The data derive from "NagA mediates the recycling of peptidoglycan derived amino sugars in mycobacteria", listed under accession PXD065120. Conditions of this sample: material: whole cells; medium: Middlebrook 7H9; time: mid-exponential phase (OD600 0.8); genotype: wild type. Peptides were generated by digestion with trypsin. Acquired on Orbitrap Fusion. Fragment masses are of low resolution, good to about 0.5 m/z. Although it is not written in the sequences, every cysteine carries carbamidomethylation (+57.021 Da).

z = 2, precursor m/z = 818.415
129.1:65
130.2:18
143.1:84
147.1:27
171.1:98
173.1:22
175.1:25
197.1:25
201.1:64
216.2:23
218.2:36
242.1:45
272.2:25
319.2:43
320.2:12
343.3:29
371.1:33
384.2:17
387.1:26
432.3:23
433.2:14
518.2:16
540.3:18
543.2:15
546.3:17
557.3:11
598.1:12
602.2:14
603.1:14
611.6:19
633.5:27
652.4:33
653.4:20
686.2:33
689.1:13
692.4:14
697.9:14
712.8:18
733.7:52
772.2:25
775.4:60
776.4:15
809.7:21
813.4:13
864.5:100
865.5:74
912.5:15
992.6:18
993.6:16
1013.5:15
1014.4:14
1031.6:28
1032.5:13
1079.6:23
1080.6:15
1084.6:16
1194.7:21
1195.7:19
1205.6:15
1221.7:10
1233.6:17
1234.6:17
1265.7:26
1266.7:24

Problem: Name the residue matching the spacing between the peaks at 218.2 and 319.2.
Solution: The distance between the peaks is 101.0, which fits the residue mass of threonine (T), 101.0.

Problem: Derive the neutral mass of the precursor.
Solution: 1634.815 Da, which is the difference m/z − 1.00728 multiplied by 2.

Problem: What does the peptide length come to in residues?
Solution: 16 residues.

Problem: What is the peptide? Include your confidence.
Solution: AVAEADSKPDGYLTAK
Est. probability: 99%
Next best: n/a

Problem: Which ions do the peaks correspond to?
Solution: y1 at 147.1, y2 at 218.2, y3 at 319.2, y4 at 432.3, y6 at 652.4, y8 at 864.5, y9 at 992.6, y10 at 1079.6, y11 at 1194.7, y12 at 1265.7, y12²⁺ at 633.5, y13²⁺ at 697.9, y14²⁺ at 733.7, b2 at 171.1, b3 at 242.1, b4 at 371.1, b6 at 557.3, y1-H2O at 129.1, y2-NH3 at 201.1, a2 at 143.1, a4 at 343.3, a11 at 1013.5, y10²⁺ or b6-NH3 at 540.3, precursor-H2O²⁺ at 809.7, y10 isotope at 1080.6, y11 isotope at 1195.7, y12 isotope at 1266.7

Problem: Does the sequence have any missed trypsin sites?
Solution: Zero missed sites.